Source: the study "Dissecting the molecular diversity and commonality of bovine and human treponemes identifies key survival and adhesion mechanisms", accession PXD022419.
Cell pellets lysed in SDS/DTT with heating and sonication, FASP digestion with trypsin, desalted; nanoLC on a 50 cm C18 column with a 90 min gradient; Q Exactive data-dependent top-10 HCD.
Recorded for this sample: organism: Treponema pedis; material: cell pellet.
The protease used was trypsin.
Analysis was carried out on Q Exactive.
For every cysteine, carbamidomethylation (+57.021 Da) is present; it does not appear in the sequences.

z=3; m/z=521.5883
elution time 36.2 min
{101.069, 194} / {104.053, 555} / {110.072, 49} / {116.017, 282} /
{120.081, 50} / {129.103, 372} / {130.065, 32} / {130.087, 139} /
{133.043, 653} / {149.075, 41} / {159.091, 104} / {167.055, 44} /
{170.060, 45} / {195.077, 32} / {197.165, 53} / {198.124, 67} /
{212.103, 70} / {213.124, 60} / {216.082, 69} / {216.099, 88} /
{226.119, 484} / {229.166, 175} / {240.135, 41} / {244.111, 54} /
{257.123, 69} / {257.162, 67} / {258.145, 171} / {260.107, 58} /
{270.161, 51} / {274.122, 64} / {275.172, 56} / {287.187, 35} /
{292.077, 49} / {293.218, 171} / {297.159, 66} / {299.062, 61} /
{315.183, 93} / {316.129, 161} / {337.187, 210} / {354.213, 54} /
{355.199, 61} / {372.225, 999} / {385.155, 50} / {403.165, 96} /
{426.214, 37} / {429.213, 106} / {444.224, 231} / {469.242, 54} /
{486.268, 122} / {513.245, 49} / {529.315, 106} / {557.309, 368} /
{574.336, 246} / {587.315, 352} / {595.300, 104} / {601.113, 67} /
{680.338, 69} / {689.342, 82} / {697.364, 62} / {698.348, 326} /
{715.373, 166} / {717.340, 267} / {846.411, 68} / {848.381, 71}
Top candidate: KWELCMQTNPQK
ID confidence: 0.99
Molecular formula: C67H107N19O20S2 | Calculated mass: 1561.7381 Da | Mass error: +3.2 ppm | Bonds covered: 9 of 11 | Stretches of unproven order: K1-W2, Q11-K12
Annotated peaks: 372.225 y3, 133.043 imm(C(cam)), 104.053 imm(M), 226.119 int PQ, 129.103 y1-H2O, 557.309 b4, 587.315 y5, 698.348 y6-NH3, 717.340 b5, 444.224 b3, 101.069 imm(Q), 258.145 y2-NH3, 715.373 y6, 316.129 int WE, 130.087 y1-NH3, 486.268 y4, 529.315 a4, 429.213 int WEL, 159.091 imm(W), 403.165 int ELC, 315.183 b2, 216.099 int TN, 689.342 a5, 848.381 b6, 212.103 int NP, 846.411 y7, 257.162 y2-H2O, 198.124 int PQ-CO, 274.122 int LC, 697.364 y6-H2O, 355.199 y3-NH3, 260.107 int MQ, 275.172 y2, 469.242 y4-NH3, 354.213 y3-H2O, 385.155 int ELC-H2O, 292.077 int CM, 426.214 b3-H2O, 287.187 a2